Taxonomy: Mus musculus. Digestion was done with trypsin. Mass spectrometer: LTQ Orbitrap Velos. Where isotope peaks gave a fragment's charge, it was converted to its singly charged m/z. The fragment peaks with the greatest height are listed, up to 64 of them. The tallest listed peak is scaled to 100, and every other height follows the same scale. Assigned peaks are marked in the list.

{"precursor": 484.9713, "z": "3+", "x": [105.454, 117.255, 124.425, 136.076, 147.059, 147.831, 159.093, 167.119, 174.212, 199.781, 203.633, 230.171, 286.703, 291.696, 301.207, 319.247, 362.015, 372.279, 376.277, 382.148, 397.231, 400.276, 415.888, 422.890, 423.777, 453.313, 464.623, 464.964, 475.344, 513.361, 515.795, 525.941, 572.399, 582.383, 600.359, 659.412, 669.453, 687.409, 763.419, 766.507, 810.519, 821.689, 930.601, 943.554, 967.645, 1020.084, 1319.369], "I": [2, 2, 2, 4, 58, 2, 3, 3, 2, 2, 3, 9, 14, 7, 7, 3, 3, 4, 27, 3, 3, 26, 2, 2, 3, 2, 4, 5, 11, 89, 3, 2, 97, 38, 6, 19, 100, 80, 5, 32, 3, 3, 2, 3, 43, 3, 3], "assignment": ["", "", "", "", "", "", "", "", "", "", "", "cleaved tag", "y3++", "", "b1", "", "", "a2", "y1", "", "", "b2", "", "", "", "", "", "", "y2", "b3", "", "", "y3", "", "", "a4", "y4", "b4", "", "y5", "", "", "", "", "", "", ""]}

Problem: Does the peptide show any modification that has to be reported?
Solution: Yes. Mods: a TMT 6/10/11-plex tag on the N-terminus, propionamide on C4 and a TMT 6/10/11-plex tag on K9.

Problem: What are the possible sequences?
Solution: {"[TMT6plex]-AVLC[Propionamide]PPPVK[TMT6plex]": "almost certain, 99%"}